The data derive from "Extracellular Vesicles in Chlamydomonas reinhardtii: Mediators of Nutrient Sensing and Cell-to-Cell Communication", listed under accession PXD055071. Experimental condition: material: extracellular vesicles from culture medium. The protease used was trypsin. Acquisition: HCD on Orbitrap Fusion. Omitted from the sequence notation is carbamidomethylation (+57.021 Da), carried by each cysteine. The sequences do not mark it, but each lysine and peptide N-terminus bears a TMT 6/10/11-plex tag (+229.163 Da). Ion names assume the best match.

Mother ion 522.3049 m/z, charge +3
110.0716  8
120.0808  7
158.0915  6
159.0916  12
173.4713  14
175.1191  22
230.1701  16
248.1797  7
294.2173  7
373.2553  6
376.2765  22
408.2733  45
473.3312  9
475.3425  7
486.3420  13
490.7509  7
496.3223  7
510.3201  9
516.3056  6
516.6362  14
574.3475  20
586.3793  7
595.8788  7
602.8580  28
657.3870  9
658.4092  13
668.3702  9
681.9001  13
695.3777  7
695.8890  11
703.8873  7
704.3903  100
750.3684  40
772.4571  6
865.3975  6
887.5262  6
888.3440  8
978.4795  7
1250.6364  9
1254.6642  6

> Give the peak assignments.
imm(F) 120.0808 | y1-NH3 158.0915 | imm(W) 159.0916 | y1 175.1191 | intact tag 230.1701 | b1^2+ 294.2173 | b3^2+ 408.2733 | b5^2+ 510.3201 | precursor-H2O^3+ 516.3056 | b6^2+ 574.3475 | b7^2+ 602.8580 | y6 750.3684 | y7 865.3975 | y8 978.4795

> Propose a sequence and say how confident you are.
KLDGFQGWR (prob. 99%)

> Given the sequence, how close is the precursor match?
m/z (calc) = 522.3049; error = +0.1 ppm.